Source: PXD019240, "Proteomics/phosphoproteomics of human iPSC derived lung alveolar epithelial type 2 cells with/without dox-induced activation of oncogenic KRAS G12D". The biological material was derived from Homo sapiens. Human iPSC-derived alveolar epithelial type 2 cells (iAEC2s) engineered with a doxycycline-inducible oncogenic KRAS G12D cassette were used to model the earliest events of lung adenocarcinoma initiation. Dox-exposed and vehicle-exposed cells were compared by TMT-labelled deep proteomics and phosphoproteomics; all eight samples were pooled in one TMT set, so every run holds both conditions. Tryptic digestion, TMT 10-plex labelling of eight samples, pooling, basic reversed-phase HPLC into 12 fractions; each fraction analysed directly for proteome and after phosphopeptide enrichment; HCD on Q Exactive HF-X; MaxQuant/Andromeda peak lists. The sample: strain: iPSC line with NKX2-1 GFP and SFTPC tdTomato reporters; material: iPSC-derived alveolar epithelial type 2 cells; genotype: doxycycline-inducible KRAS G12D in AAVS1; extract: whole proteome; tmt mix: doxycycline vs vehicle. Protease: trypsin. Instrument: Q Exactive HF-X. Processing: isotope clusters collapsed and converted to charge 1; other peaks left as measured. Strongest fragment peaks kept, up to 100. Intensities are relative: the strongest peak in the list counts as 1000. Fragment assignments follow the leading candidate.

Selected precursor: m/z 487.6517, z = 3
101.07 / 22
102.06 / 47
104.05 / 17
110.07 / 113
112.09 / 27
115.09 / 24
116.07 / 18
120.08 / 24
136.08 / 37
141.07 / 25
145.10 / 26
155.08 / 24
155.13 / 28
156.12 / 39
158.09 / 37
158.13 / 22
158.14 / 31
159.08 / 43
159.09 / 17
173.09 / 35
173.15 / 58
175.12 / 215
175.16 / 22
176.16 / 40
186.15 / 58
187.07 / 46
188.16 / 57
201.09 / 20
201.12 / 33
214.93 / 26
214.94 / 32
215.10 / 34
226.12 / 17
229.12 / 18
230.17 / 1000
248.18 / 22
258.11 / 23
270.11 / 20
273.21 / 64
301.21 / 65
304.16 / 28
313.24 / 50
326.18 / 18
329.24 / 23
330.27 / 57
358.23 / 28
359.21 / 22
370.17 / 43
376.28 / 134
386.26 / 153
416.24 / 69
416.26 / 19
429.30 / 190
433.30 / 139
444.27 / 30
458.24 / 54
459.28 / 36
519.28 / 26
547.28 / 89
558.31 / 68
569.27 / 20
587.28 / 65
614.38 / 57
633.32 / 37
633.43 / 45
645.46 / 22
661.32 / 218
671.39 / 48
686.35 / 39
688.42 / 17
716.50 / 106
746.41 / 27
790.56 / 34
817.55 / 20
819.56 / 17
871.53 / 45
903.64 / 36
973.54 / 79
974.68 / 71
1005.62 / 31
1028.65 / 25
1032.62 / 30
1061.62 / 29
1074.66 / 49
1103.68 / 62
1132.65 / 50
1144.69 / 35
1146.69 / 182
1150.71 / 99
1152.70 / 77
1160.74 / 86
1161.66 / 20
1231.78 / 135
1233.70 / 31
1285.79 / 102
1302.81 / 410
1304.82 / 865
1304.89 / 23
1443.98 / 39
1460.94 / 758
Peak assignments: 102.06 [immonium E], 230.17 [tag ion], 273.21 [a1], 301.21 [b1], 358.23 [b2], 376.28 [y1], 433.30 [y2], 459.28 [a3], 558.31 [b4], 671.39 [b5], 790.56 [y3], 903.64 [y4], 974.68 [y5], 1028.65 [b6], 1160.74 [y7], 1460.94 [parent]
First choice: [TMT6plex]-AGEALK[TMT6plex]GK[TMT6plex], probable, 90%
Chemical formula: C57[13C]12H120N13[15N]3O17
Theoretical neutral mass: 1459.9331 Da
Precursor error: +0.1 ppm
Matched intensity: 33%
Cleavages seen: 7 of 7
Order not shown by the fragments: none